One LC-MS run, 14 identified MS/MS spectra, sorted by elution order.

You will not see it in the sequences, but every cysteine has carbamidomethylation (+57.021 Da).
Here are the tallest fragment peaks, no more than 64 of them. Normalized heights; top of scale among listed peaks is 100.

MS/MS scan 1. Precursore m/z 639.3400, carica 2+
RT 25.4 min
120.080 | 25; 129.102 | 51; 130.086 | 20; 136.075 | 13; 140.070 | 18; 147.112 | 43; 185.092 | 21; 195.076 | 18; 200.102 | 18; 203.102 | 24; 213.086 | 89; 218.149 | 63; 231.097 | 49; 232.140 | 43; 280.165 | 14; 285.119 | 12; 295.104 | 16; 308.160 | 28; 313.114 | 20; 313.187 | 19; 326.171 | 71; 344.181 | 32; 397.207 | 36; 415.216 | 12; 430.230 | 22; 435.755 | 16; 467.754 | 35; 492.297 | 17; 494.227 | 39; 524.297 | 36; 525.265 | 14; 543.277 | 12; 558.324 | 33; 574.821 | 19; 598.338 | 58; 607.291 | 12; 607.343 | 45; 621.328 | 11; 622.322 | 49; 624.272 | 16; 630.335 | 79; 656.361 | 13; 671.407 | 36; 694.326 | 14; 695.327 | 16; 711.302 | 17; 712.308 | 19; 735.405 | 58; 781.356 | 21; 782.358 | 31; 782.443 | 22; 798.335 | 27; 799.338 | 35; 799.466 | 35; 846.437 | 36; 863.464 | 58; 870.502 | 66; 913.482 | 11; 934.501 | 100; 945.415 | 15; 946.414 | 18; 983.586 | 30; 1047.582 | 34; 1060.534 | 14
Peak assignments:
129.10 → y1-H2O+
130.09 → y1-NH3+
147.11 → y1+
200.10 → internal-AQ
203.10 → a2+
213.09 → b2-H2O+
218.15 → y2+
231.10 → b2+
313.19 → internal-LAQ
326.17 → b3-H2O+
344.18 → b3+
397.21 → b4-H2O+
415.22 → b4+
430.23 → y4-CH4SO+
435.76 → y8-CH4SO++
467.75 → y8++
492.30 → y9-CH4SO++
494.23 → y4+
524.30 → y9++
525.27 → b5-H2O+
543.28 → b5+
558.32 → y5-CH4SO+
574.82 → y10++
607.34 → precursor-CH4SO++
622.32 → y5+
630.34 → precursor-H2O++
656.36 → b6+
671.41 → y6-CH4SO+
735.41 → y6+
799.47 → y7-CH4SO+
846.44 → y7-NH3+
863.46 → y7+
870.50 → y8-CH4SO+
913.48 → b8-H2O+
934.50 → y8+
983.59 → y9-CH4SO+
1047.58 → y9+
1060.53 → b9+
Peptide: ETLAQLKM(ox)EAK, probability 99%
Molecular formula: C54H96N14O19S
Protein match: OmpA/MotB domain protein (Fjoh_2321, A5FHI0)
Order not shown by the fragments: M8-E9

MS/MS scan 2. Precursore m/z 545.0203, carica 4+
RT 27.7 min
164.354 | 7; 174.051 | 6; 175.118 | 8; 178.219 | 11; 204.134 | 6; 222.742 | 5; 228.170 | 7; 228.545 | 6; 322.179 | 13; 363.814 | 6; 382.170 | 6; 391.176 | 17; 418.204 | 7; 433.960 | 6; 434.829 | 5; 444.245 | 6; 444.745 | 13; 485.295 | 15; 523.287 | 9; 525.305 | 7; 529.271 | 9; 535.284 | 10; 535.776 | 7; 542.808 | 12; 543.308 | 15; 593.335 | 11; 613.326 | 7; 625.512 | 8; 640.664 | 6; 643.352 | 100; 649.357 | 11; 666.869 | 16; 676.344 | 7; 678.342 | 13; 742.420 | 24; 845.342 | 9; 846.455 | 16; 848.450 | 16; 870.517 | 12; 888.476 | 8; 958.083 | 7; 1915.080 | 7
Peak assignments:
175.12 → y1+
228.17 → internal-VK
322.18 → y5++
418.20 → y3+
444.25 → internal-TDVK
485.30 → y8++
529.27 → y4-NH3+
542.81 → y9++
543.31 → y9++ isotope
593.34 → y10++
643.35 → y5+
666.87 → y11++
678.34 → y17+++
742.42 → y6+
845.34 → b8+
870.52 → y7+
Peptide: GSDTHSLM(ox)FTDVKVPKENR, probability 99%
Molecular formula: C92H149N27O32S
Protein match: Cyclohex-1-ene-1-carbonyl-CoA dehydrogenase (Fjoh_0455, A5FMS2)
Order not shown by the fragments: G1-S2, D3-M8, P15-K16, E17-N18

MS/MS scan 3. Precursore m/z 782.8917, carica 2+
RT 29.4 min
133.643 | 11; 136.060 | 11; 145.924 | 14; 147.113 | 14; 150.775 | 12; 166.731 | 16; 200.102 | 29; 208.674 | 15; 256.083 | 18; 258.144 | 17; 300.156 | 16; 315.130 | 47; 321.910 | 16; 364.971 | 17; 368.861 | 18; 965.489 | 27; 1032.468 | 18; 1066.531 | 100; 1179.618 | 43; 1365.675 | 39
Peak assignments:
147.11 → y1+
200.10 → b2+
258.14 → y2-H2O+
300.16 → internal-DAI
315.13 → b3+
965.49 → y8+
1066.53 → y9+
1179.62 → y10+
1365.68 → y12+
Peptide: AQDAITAMRPYAEK, probability 90%
Molecular formula: C67H109N19O22S
Protein match: ATP synthase gamma chain (atpG, A5FL19)
Order not shown by the fragments: A1-Q2, A7-E13

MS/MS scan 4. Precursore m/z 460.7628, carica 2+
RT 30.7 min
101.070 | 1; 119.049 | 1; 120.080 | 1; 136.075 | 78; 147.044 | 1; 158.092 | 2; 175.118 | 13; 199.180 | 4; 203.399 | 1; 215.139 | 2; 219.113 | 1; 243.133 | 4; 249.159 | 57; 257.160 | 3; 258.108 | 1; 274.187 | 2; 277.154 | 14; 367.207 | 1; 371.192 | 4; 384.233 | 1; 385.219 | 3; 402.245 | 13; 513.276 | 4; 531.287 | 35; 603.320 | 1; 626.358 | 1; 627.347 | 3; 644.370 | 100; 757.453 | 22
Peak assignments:
101.07 → Imm-Q
136.08 → Imm-Y
158.09 → y1-NH3+
175.12 → y1+
215.14 → internal-IE-CO
243.13 → internal-IE
249.16 → a2+
257.16 → y2-NH3+
258.11 → internal-EQ
274.19 → y2+
277.15 → b2+
371.19 → internal-IEQ
384.23 → y3-H2O+
385.22 → y3-NH3+
402.25 → y3+
513.28 → y4-H2O+
531.29 → y4+
626.36 → y5-H2O+
627.35 → y5-NH3+
644.37 → y5+
757.45 → y6+
Peptide: YLIEQVR, probability 99%
Molecular formula: C42H69N11O12
Protein match: Probable malate:quinone oxidoreductase (mqo, A5FGX2)
Order not shown by the fragments: none

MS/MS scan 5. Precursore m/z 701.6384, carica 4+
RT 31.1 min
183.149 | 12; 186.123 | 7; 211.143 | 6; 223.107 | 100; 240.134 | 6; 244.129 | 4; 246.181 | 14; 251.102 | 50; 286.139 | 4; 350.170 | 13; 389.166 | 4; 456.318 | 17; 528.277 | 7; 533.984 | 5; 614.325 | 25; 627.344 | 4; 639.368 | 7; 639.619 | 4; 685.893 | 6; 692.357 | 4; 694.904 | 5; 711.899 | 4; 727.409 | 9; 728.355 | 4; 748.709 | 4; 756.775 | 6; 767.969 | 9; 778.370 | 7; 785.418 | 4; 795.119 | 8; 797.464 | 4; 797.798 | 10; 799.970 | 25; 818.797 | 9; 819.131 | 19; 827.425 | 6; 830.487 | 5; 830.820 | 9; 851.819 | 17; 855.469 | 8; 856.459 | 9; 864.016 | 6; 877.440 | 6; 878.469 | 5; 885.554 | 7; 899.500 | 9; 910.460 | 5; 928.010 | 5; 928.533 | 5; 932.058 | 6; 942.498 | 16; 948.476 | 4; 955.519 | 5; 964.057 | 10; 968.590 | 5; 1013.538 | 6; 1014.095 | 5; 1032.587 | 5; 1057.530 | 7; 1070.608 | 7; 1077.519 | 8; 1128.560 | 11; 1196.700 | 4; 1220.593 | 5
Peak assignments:
183.15 → internal-PI-CO
186.12 → internal-GK
211.14 → internal-PI
223.11 → a2+
244.13 → internal-DK
246.18 → y2+
251.10 → b2+
286.14 → internal-VAD
350.17 → b3+
456.32 → y4+
685.89 → y12-H2O++
694.90 → y12++
756.78 → y20+++
767.97 → y14-CH4SO++
778.37 → b7+
795.12 → y21+++
799.97 → y14++
818.80 → y22+++
819.13 → y22+++ isotope
851.82 → y23+++
864.02 → y15++
877.44 → b8+
885.55 → y8+
928.53 → y16++
932.06 → y17-CH4SO++
948.48 → b9+
964.06 → y17++
968.59 → y9-CH4SO+
1032.59 → y9+
1070.61 → y19++
1077.52 → b10+
1196.70 → y11-CH4SO+
Peptide: SYVADKNVAEKPIKEVM(ox)GKPFPIVK, probability 99%
Molecular formula: C129H211N31O36S
Protein match: Cystathionine beta-synthase (Fjoh_1927, A5FIK4)
Order not shown by the fragments: S1-Y2, P12-I13, K14-V16, G18-F21, P22-I23, V24-K25

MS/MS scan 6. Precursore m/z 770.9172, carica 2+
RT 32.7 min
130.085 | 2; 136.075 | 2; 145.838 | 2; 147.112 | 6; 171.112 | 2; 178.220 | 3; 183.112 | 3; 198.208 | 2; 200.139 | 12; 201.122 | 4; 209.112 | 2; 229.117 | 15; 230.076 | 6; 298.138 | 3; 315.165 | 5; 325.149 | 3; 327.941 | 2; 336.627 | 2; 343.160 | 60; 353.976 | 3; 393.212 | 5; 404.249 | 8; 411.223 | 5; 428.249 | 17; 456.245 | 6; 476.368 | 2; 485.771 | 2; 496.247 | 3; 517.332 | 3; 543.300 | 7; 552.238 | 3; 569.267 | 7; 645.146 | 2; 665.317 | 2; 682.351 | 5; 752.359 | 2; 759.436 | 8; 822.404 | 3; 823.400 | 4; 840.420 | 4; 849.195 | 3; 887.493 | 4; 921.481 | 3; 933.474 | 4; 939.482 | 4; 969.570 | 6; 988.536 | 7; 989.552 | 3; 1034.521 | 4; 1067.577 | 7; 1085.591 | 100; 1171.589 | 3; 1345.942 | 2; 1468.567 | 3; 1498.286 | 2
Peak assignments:
130.09 → y1-NH3+
147.11 → y1+
171.11 → internal-AV
201.12 → a2+
229.12 → b2+
230.08 → internal-DN
315.17 → a3+
325.15 → b3-H2O+
343.16 → b3+
404.25 → y4+
428.25 → a4+
456.25 → b4+
485.77 → y9-H2O++
517.33 → y5+
543.30 → y10++
569.27 → internal-PTQNQ
682.35 → internal-PTQNQI
759.44 → y7+
887.49 → y8+
988.54 → y9+
1067.58 → y10-H2O+
1085.59 → y10+
Peptide: LDNIPTQNQISAVK, probability 99%
Molecular formula: C66H113N19O23
Protein match: MG2 domain-containing protein (Fjoh_1434, A5FK07)
Order not shown by the fragments: L1-D2, N8-Q9, S11-V13

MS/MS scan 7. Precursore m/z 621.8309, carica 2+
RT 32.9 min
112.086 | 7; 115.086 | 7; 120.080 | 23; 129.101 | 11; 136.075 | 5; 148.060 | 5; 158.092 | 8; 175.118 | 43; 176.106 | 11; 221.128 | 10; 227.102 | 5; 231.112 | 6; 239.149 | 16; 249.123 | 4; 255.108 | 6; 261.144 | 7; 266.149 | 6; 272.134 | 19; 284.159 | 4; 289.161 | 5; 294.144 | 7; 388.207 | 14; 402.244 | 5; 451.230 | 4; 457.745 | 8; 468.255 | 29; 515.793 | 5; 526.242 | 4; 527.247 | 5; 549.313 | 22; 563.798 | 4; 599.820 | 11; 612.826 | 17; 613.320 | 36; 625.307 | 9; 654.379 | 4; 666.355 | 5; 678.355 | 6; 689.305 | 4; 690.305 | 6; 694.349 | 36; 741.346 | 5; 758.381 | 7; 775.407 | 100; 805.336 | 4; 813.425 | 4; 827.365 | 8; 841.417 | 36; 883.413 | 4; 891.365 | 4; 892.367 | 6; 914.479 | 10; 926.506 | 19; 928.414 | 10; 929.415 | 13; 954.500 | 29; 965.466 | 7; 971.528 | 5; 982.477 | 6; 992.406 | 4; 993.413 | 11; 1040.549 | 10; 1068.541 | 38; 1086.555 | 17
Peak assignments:
112.09 → Imm-R-NH3
120.08 → Imm-F
158.09 → y1-NH3+
175.12 → y1+
227.10 → internal-PE
272.13 → y2-NH3+
284.16 → a3+
289.16 → y2+
294.14 → b3-H2O+
388.21 → y6++
402.24 → y3+
451.23 → b4-NH3+
457.75 → y7-NH3++
468.26 → b4+
515.79 → y8++
549.31 → y4+
612.83 → precursor-H2O++
613.32 → precursor-NH3++
666.36 → a6+
678.36 → y5+
694.35 → b6+
758.38 → y6-NH3+
775.41 → y6+
813.43 → a7+
841.42 → b7+
914.48 → y7-NH3+
926.51 → a8+
954.50 → b8+
1040.55 → a9+
1068.54 → b9+
Peptide: (pyro)-QTVRPEFINR, probability 99%
Molecular formula: C55H87N17O16
Protein match: Chaperone protein ClpB (clpB, A5FED1)
Order not shown by the fragments: Q1-T2, V3-R4
Looks chimeric with: FTTSDYGM(ox)FR, 2+, precursor 620.77. Ions: b2+ 249.12, y4+ 526.24, y5+ 689.31, y7+ 891.37, y8+ 992.41

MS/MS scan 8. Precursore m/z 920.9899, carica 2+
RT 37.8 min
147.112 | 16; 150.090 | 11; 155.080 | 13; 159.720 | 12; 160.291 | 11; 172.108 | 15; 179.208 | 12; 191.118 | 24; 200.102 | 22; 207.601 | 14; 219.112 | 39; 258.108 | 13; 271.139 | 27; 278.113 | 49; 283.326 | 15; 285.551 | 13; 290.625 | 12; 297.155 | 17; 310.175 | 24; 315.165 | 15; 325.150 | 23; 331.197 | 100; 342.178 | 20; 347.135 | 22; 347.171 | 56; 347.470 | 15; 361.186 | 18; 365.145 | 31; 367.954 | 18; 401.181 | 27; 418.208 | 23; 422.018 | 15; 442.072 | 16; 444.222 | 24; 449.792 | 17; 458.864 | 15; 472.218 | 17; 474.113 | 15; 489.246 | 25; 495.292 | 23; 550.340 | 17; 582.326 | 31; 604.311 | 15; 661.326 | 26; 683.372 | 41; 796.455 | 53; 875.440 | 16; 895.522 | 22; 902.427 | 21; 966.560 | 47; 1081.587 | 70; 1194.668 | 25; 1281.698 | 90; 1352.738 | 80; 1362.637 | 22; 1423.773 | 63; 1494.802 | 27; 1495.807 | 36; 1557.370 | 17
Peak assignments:
147.11 → y1+
172.11 → internal-AQ-CO
191.12 → a2+
200.10 → internal-AQ
219.11 → b2+
271.14 → internal-AQA
310.18 → y2+
342.18 → internal-AQAA
347.17 → b3+
401.18 → b4-NH3+
418.21 → b4+
472.22 → b5-NH3+
489.25 → b5+
495.29 → y4+
582.33 → y5+
683.37 → y6+
796.46 → y7+
895.52 → y8+
966.56 → y9+
1081.59 → y10+
1194.67 → y11+
1281.70 → y12+
1352.74 → y13+
1423.77 → y14+
1494.80 → y15+
1495.81 → y15+ isotope
Peptide: FAQAAASLDAVITSGKYK, probability 99%
Molecular formula: C83H133N21O26
Protein match: RagB/SusD domain protein (Fjoh_2432, A5FH57)
Order not shown by the fragments: F1-A2, G15-K16

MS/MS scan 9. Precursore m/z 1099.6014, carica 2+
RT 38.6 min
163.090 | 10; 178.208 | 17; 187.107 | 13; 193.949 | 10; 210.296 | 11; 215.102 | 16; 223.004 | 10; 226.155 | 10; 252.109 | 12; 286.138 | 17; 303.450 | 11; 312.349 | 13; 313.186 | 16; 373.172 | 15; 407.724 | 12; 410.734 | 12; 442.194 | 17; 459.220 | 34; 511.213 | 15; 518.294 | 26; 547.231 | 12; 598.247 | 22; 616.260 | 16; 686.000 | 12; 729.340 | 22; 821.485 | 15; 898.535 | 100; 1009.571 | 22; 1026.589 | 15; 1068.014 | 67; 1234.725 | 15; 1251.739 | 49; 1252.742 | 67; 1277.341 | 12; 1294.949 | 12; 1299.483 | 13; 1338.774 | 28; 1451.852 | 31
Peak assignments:
187.11 → a2+
215.10 → b2+
226.16 → internal-PK
286.14 → b3+
313.19 → internal-SPK
373.17 → b4+
442.19 → b5-H2O+
518.29 → y5+
547.23 → b6+
616.26 → b7-H2O+
729.34 → b8-H2O+
898.54 → y9+
1009.57 → y10-NH3+
1026.59 → y10+
1234.73 → y12-NH3+
1251.74 → y12+
1252.74 → y12+ isotope
1338.77 → y13+
1451.85 → y14+
Peptide: DVASSSSILSPKQPGLISGNIK, probability 90%
Molecular formula: C95H164N26O33
Protein match: Hypothetical lipoprotein (Fjoh_1435, A5FK08)
Order not shown by the fragments: D1-V2, S7-I8, P11-K12, P14-I17, S18-K22

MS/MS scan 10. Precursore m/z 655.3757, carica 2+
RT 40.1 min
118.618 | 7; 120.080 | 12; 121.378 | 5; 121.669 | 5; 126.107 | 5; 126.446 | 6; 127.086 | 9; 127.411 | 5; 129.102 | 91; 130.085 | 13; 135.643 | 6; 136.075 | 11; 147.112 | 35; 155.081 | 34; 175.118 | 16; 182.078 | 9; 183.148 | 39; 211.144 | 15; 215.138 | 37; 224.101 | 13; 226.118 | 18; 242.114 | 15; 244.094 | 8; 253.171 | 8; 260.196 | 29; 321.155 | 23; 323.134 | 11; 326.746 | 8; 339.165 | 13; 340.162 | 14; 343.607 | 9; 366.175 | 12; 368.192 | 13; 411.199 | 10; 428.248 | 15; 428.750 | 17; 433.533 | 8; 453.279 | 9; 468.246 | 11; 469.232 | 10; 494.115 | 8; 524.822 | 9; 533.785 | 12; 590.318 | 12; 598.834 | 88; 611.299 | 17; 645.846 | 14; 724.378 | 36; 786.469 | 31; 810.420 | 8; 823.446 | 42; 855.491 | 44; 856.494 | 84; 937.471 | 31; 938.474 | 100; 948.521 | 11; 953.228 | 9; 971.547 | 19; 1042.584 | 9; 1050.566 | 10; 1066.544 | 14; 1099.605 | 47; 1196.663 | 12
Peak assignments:
129.10 → y1-H2O+
130.09 → y1-NH3+
147.11 → y1+
183.15 → a2+
211.14 → b2+
226.12 → internal-PGA
260.20 → y2+
340.16 → internal-PGAN
411.20 → internal-PGANA
590.32 → y12-NH3++
598.83 → y12++
786.47 → y7+
937.47 → b10+
971.55 → y9+
1042.58 → y10+
1099.61 → y11+
1196.66 → y12+
Peptide: IPGANAGIENILK, probability 99%
Molecular formula: C58H100N16O18
Protein match: TonB-dependent receptor, plug (Fjoh_0118, A5FNS1)
Order not shown by the fragments: N5-A6, G7-N10
Looks chimeric with: EIKDVLCYLR, 2+, precursor 654.85. Ions: y1+ 175.12, y4+ 611.30, y5+ 724.38, y6+ 823.45, y7+ 938.47

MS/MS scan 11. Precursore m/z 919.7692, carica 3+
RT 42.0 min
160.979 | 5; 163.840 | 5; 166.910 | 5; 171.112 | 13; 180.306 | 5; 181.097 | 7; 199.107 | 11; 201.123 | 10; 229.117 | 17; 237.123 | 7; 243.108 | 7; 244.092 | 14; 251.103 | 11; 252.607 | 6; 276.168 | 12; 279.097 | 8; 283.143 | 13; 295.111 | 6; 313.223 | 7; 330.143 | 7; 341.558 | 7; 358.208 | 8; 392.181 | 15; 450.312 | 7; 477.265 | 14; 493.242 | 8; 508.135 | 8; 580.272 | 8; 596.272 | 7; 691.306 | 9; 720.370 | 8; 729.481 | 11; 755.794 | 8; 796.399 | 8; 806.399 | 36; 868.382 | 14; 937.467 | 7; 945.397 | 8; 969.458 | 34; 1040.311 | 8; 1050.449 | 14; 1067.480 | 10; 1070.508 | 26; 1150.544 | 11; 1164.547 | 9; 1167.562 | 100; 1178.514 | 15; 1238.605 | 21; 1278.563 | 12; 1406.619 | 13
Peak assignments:
171.11 → internal-PT-CO
181.10 → internal-PT-H2O
199.11 → internal-PT
201.12 → a2+
229.12 → b2+
243.11 → internal-NQ
244.09 → internal-DQ
251.10 → internal-YS
276.17 → internal-FK
279.10 → internal-DY
358.21 → y3-H2O+
392.18 → b3+
477.27 → y4+
691.31 → internal-PTYSNQ
796.40 → b6-H2O+
806.40 → y7+
969.46 → y8+
1070.51 → y9+
1150.54 → y10-NH3+
1167.56 → y10+
1238.61 → y11+
1278.56 → b10+
1406.62 → b11+
Peptide: LDYFKFGYEDQLAPTYSNQTQTK, probability 90%
Molecular formula: C126H181N29O41
Protein match: TonB-dependent receptor (Fjoh_3901, A5FD15)
Order not shown by the fragments: L1-D2, F4-D10, S17-Q19, T20-K23

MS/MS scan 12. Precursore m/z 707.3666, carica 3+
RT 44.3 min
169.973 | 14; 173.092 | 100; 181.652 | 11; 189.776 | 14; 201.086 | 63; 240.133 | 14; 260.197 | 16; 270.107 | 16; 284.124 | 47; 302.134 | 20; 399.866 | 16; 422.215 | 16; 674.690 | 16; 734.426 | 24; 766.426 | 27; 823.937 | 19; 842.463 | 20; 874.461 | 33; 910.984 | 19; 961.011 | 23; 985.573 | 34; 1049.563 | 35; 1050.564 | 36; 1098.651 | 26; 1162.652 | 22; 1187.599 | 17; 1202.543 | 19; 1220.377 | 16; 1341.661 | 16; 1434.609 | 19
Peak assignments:
173.09 → a2+
201.09 → b2+
260.20 → y2+
284.12 → b3-H2O+
302.13 → b3+
734.43 → y14-CH4SO++
766.43 → y14++
823.94 → y15++
842.46 → y16-CH4SO++
874.46 → y16++
1049.56 → y9+
1050.56 → y9+ isotope
1098.65 → y10-CH4SO+
1162.65 → y10+
Peptide: AETATDAQGLLSQKLDAM(ox)LK, probability 90%
Molecular formula: C89H154N24O33S
Protein match: GldL (gldL, A5FIS9)
Order not shown by the fragments: A1-E2, A7-L10, S12-M18, L19-K20

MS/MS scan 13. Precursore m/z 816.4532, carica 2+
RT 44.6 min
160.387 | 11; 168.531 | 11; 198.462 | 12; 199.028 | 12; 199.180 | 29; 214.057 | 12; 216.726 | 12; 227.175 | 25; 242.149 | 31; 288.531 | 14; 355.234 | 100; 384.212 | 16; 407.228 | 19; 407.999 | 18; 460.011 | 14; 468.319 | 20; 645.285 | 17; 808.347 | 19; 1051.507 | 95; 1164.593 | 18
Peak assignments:
199.18 → a2+
227.18 → b2+
242.15 → internal-IQ
355.23 → b3+
407.23 → y3+
468.32 → b4+
645.29 → internal-PESPAY
1051.51 → y9+
1164.59 → y10+
Peptide: IIQLLPESPAYYPK, probability 90%
Molecular formula: C79H122N16O21
Protein match: GTPase Era (era, A5FIQ9)
Order not shown by the fragments: P6-Y11, Y12-K14

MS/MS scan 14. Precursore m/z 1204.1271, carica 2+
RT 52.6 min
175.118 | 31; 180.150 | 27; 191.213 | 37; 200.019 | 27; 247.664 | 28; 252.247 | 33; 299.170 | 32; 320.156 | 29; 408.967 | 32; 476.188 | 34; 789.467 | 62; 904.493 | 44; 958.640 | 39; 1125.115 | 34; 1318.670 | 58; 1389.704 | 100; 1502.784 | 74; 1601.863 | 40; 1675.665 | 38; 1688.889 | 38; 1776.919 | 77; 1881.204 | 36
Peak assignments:
175.12 → y1+
299.17 → b3+
789.47 → y6+
904.49 → y7+
1318.67 → y11+
1389.70 → y12+
1502.78 → y13+
1601.86 → y14+
1688.89 → y15+
Peptide: VAQYGISSVIALADDDLIEKMR, probability 90%
Molecular formula: C105H175N27O35S
Protein match: Uncharacterized protein (Fjoh_0504, A5FMM2)
Order not shown by the fragments: V1-Q3, Y4-S7, L12-D15, L17-M21

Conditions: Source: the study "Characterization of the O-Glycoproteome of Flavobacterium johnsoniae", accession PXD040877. Taxonomy: Flavobacterium johnsoniae UW101. The study characterises the O-glycoproteome of the gliding Bacteroidota bacterium Flavobacterium johnsoniae, identifying glycosylation sites and the major glycan structure. Cells were fractionated into membrane (cell envelope), soluble and culture fluid fractions. Each fraction was separated by SDS-PAGE into 12 bands and analysed. The sample: strain: UW101; extract: SDS-PAGE gel bands, trypsin digest. Enzyme used for proteolysis: trypsin. The instrument in this experiment was Orbitrap Fusion Lumos.